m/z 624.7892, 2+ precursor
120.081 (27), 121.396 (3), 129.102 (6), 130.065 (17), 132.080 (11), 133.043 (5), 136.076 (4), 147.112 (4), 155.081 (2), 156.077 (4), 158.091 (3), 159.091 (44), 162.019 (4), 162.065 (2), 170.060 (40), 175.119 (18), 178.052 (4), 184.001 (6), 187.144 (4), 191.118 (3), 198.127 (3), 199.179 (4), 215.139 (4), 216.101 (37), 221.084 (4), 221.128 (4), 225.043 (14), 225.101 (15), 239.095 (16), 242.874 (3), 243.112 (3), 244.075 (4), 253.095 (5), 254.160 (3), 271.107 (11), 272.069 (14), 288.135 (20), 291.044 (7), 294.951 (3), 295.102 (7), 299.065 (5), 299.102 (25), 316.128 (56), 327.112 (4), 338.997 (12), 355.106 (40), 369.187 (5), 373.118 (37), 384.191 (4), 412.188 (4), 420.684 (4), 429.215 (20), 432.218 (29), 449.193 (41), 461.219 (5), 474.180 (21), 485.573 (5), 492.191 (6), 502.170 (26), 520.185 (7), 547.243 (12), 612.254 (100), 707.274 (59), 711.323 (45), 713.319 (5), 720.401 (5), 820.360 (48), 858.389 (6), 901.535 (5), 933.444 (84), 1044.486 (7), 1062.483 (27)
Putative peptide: WELIC[Carbamidomethyl]DQER, probability 99%
Modified residues: carbamidomethylation on C5
Explained intensity: 37%
Bond coverage: 7 of 8
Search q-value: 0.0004
Order taken from the database: Q7-E8
Assigned peaks: 175.119 -> y1, 432.218 -> y3, 547.243 -> y4, 707.274 -> y5, 820.360 -> y6, 933.444 -> y7, 1062.483 -> y8, 316.128 -> b2, 429.215 -> b3, 158.091 -> y1-NH3, 1044.486 -> y8-H2O, 288.135 -> a2, 133.043 -> imm. C(cam), 159.091 -> imm. W

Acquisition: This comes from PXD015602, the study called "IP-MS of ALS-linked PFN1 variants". Material from Homo sapiens was analysed. The protease here was trypsin. Instrument = Q Exactive; fragmentation = HCD.